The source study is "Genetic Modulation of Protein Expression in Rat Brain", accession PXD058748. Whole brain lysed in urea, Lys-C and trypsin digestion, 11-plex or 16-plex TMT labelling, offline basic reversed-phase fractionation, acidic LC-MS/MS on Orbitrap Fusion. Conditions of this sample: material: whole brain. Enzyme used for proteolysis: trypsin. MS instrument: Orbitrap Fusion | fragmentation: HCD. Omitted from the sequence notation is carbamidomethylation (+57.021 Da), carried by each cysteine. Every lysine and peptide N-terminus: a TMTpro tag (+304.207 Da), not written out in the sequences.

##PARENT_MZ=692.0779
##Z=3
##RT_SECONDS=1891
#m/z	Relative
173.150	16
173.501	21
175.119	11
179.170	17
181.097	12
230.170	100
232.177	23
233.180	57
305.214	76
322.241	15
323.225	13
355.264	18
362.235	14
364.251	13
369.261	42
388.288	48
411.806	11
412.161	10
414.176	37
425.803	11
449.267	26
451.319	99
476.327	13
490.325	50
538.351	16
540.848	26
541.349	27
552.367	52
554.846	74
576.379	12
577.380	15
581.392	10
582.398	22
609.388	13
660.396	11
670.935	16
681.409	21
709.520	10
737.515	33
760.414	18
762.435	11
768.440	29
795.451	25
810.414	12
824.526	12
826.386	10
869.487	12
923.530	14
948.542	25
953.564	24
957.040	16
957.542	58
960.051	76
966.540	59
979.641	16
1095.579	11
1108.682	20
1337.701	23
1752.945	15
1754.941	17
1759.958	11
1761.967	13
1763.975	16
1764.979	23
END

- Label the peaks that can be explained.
  451.319 -> y_1 +K; 552.367 -> y_2 +T; 681.409 -> y_3 +E; 768.440 -> y_4 +S; 869.487 -> y_5 +T; 966.540 -> y_6 +P; 1095.579 -> y_7 +E; 1337.701 -> y_9 +LE; 737.515 -> b_1 +K; 369.261 -> b_1++; 425.803 -> b_2++ +L; 979.641 -> b_3 +E; 490.325 -> b_3++; 1108.682 -> b_4 +E; 554.846 -> b_4++; 709.520 -> a_1; 305.214 -> whole tag

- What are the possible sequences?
  1. KLEEPTSETK - very high, 99%

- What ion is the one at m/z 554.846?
  m/z: 554.846 | Ion: b_4++ | Description: the first 4 residues (KLEE), charge 2+